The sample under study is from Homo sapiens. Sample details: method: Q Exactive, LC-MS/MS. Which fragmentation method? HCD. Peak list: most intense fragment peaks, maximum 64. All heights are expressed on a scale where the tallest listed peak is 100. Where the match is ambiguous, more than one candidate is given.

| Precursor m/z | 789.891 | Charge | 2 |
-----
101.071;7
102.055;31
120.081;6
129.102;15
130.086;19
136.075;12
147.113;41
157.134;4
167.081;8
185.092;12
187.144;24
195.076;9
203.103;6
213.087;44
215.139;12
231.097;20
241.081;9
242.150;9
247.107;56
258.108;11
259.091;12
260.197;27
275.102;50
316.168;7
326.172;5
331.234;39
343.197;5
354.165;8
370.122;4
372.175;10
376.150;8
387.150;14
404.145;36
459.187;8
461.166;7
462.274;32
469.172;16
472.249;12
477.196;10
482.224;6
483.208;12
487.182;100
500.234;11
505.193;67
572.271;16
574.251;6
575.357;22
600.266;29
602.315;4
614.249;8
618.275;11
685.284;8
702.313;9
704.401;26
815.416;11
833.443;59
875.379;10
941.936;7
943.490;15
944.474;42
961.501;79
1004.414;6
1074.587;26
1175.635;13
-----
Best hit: (-17.03)-QYETLQEELMALK
Reliability: confident, 99%
Chemical formula: C70H111N15O24S
Monoisotopic mass: 1577.7647 Da
Share of listed intensity explained: 87%
Species: Homo sapiens
Order not shown by the fragments: Q1-Y2
Annotation: y1 +K = 147.113; y2 +L = 260.197; y3 +A = 331.234; y4 +M = 462.274; y5 +L = 575.357; y6 +E = 704.401; y7 +E = 833.443; y8 +Q = 961.501; y9 +L = 1074.587; y10 +T = 1175.635; b2 +(-17.03)-QY = 275.102; b3 +E = 404.145; b4 +T = 505.193; b5 +L = 618.275; b7 +QE = 875.379; b8 +E = 1004.414; y1-H2O = 129.102; y1-NH3 = 130.086; y8-H2O = 943.490; y8-NH3 = 944.474; y8-H2O++ = 472.249; b4-H2O = 487.182; b5-H2O = 600.266; a2 = 247.107; a3 = 376.150; a4 = 477.196; internal-TL-CO = 187.144; internal-ET-CO = 203.103; internal-ET-H2O = 213.087; internal-TL = 215.139; internal-ET = 231.097; internal-EE-H2O = 241.081; internal-LQ = 242.150; internal-QE = 258.108; internal-EE = 259.091; internal-LMA = 316.168; internal-TLQ = 343.197; internal-EEL-H2O = 354.165; internal-EEL = 372.175; internal-QEE = 387.150; internal-LQEE = 500.234; imm Q = 101.071; imm E = 102.055; imm Y = 136.075